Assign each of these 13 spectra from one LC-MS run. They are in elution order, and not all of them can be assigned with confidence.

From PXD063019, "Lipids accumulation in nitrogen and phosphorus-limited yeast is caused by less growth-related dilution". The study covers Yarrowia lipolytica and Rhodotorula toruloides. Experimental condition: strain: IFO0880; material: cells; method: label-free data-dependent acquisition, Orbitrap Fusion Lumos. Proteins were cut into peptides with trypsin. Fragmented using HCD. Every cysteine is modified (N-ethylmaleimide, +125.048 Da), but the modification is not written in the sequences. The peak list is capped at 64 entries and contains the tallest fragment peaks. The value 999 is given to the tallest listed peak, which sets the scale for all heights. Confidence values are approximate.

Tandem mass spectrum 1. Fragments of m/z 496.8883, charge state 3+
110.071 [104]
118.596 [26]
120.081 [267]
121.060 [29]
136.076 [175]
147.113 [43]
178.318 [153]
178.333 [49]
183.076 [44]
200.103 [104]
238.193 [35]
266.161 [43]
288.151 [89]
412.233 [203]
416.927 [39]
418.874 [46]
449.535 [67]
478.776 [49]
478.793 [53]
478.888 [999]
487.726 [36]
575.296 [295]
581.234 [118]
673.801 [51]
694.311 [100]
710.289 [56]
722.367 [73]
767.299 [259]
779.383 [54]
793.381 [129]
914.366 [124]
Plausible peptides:
* AAHGEDEGFYGAHK (98%)
Mass error: +0.1 ppm
Matched intensity: 50%
Backbone bonds with an ion: 7 of 13
Assignments:
147.113 → y1
412.233 → y4
575.296 → y5
288.151 → y5^2+
722.367 → y6
779.383 → y7
673.801 → y12^2+
449.535 → y12^3+
581.234 → b6
767.299 → b8
914.366 → b9
266.161 → y2-H2O
110.071 → immonium H
120.081 → immonium F
136.076 → immonium Y

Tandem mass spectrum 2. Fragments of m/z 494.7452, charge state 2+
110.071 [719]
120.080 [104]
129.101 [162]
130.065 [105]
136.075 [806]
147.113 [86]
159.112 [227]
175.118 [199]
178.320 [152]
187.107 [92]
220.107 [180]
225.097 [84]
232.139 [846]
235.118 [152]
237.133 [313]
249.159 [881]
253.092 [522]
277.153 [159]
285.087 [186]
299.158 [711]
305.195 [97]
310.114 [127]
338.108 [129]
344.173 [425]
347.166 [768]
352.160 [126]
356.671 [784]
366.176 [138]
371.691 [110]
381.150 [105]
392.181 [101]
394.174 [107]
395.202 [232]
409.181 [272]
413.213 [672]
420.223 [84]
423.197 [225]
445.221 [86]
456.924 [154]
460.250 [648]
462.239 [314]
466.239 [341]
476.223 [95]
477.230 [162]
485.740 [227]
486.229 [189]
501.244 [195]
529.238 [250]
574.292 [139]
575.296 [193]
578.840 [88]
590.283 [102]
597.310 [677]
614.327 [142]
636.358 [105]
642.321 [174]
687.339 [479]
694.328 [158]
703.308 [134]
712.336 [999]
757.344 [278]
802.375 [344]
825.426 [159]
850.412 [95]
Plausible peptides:
* YLDDLHGR (50%)
* something unlisted (50%)
Assignments:
175.118 → y1
232.139 → y2
597.310 → y5
299.158 → y5^2+
712.336 → y6
356.671 → y6^2+
825.426 → y7
413.213 → y7^2+
277.153 → b2
392.181 → b3
757.344 → b6
694.328 → y6-H2O
249.159 → a2
485.740 → precursor-H2O^2+
486.229 → precursor-NH3^2+
366.176 → DLH internal
423.197 → DLHG internal
110.071 → immonium H
136.075 → immonium Y

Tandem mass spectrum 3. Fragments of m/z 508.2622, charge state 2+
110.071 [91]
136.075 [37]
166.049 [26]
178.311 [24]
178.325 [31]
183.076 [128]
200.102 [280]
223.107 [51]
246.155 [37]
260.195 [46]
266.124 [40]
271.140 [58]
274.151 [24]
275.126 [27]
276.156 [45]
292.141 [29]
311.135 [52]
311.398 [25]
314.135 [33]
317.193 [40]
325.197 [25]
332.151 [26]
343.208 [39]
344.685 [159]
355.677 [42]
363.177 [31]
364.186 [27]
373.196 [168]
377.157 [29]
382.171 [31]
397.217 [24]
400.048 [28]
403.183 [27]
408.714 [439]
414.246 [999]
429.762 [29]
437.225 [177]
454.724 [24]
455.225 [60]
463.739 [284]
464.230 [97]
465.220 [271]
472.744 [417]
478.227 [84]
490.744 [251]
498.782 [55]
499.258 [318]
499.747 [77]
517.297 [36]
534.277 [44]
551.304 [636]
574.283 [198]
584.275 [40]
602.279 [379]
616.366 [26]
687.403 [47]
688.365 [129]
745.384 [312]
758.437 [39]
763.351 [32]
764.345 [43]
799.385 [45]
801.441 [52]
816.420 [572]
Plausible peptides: no reliable match

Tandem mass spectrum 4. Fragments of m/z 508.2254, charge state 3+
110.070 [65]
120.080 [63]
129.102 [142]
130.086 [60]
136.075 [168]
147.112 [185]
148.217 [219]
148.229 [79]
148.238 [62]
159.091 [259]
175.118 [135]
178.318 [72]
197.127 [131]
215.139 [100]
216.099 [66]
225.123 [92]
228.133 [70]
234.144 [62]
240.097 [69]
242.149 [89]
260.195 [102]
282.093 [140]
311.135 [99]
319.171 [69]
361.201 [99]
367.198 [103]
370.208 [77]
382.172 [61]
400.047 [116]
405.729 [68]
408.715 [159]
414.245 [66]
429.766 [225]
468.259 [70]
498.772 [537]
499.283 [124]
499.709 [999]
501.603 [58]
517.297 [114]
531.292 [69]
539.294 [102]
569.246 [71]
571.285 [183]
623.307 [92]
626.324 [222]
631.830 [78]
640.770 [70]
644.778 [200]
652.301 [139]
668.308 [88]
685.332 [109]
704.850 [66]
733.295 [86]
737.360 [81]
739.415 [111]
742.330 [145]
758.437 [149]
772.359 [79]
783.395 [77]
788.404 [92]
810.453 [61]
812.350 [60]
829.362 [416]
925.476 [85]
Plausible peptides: unidentified

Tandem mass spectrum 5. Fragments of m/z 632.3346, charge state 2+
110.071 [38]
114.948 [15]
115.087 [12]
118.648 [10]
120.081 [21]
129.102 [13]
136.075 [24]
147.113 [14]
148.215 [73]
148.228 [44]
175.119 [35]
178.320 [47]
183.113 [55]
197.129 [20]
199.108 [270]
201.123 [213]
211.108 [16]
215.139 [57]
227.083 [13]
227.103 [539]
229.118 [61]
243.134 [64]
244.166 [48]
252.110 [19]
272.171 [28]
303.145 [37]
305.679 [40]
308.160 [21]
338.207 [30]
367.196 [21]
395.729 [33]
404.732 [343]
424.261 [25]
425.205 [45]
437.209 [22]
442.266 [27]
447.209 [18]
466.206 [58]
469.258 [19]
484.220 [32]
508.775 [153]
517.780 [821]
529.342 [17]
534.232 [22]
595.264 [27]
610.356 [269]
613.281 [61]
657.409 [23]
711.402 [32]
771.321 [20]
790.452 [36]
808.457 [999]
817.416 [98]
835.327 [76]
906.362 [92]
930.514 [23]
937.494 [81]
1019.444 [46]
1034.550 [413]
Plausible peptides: unknown

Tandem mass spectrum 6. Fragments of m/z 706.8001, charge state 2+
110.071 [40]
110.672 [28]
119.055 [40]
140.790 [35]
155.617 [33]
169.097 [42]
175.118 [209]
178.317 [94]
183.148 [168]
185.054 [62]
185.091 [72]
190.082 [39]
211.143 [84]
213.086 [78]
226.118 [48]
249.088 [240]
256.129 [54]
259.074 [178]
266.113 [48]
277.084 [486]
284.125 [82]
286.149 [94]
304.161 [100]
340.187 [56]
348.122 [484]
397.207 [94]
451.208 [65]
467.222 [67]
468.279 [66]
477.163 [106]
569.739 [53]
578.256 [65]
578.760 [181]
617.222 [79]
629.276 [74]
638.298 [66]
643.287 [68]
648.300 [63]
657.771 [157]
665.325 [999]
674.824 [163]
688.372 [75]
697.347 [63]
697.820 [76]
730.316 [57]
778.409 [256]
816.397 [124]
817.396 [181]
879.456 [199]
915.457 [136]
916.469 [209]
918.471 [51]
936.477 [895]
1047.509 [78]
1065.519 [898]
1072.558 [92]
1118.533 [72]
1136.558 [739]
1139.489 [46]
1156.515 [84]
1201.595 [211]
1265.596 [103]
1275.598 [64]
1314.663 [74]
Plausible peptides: unidentified
Several fragments fit a peptide of similar m/z: M[Oxidation]EAEGTLPTYER [z=2] - y1 175.118, b2 277.084, y2 304.161, b3 348.122, y3 467.222, b4 477.163, y5 665.325, y6 778.409, y7 879.456, y8 936.477, y9 1065.519, y10 1136.558, y11 1265.596

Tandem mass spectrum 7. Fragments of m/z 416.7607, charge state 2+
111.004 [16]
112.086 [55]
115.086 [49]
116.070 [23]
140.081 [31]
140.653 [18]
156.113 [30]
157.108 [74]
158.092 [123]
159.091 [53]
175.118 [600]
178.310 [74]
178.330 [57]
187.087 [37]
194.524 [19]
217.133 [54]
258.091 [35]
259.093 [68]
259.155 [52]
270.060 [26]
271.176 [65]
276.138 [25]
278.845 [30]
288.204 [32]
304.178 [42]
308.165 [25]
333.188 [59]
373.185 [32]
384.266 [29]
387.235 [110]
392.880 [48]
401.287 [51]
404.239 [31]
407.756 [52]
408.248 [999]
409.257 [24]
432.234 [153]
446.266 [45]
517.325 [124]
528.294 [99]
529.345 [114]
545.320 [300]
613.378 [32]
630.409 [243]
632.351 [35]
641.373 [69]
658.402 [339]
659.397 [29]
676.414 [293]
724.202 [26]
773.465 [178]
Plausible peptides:
* RAFGLLR (55%)
* something unlisted (45%)
Assignments:
175.118 → y1
288.204 → y2
401.287 → y3
676.414 → y6
432.234 → b4
545.320 → b5
658.402 → b6
157.108 → y1-H2O
158.092 → y1-NH3
271.176 → y2-NH3
384.266 → y3-NH3
659.397 → y6-NH3
528.294 → b5-NH3
641.373 → b6-NH3
404.239 → a4
517.325 → a5
630.409 → a6
407.756 → precursor-H2O^2+
408.248 → precursor-NH3^2+
112.086 → immonium R-NH3

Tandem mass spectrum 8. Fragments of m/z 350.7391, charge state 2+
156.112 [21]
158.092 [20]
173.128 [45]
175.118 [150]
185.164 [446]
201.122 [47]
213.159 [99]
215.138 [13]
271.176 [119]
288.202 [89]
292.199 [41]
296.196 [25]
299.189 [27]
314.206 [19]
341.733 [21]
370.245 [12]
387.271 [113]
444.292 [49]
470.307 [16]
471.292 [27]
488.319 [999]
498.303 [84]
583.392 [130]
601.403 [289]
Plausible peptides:
* VIGGVKK (35%)
* something unlisted (65%)
Assignments:
488.319 → y5
601.403 → y6
213.159 → b2
471.292 → y5-NH3
185.164 → a2
341.733 → precursor-H2O^2+

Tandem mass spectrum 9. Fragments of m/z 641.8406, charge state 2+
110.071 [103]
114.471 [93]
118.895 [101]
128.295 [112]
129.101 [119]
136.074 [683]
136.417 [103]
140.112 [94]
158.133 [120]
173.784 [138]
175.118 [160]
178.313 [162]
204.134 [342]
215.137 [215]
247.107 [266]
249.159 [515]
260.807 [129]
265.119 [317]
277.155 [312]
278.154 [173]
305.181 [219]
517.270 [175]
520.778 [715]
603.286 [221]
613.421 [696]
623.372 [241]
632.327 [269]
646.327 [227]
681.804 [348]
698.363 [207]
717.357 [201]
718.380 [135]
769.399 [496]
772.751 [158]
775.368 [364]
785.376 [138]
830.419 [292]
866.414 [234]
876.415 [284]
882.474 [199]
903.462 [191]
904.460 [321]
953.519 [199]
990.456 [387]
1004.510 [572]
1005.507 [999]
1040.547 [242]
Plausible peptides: no confident match

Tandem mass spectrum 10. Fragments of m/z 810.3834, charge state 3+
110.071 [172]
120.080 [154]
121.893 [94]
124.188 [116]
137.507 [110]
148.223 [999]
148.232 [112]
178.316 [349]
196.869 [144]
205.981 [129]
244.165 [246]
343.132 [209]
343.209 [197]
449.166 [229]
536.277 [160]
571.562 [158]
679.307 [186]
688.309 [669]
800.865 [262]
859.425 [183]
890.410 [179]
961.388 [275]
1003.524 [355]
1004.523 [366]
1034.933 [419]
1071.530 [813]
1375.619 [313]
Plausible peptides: no reliable match

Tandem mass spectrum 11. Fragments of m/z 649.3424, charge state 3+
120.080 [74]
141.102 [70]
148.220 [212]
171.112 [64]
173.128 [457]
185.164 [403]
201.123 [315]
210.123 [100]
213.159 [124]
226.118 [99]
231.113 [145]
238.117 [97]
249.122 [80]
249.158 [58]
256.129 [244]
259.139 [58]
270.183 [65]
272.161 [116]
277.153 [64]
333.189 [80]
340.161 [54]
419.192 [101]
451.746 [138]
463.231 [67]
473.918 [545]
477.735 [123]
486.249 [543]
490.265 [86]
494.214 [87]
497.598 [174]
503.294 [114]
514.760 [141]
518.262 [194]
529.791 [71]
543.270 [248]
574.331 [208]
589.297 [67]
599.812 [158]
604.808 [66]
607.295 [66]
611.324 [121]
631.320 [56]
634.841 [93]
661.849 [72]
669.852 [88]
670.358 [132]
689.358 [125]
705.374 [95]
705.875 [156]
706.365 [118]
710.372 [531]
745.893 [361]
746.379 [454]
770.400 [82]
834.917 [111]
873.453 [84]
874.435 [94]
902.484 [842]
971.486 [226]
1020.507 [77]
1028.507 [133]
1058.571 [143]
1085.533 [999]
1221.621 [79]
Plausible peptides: no peptide assigned

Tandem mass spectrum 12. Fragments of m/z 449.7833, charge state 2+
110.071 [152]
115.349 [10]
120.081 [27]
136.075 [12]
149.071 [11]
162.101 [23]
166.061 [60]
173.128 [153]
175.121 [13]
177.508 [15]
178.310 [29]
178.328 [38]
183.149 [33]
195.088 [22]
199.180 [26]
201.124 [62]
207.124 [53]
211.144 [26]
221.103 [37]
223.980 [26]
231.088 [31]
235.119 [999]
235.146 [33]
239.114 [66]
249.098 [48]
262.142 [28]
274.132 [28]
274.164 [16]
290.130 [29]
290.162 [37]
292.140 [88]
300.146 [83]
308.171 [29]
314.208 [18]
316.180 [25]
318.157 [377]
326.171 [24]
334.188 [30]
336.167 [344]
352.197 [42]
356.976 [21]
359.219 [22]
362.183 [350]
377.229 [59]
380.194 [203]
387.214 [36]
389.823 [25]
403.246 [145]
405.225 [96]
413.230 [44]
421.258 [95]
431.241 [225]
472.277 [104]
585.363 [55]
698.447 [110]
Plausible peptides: not identified

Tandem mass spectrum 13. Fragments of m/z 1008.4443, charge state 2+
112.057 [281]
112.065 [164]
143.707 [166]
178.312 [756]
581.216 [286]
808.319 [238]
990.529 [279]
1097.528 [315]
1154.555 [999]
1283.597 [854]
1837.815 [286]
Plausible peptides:
* DGSTSGDLEGGENFDFGALK (60%)
* something unlisted (40%)
Assignments:
1097.528 → y10
1154.555 → y11
1283.597 → y12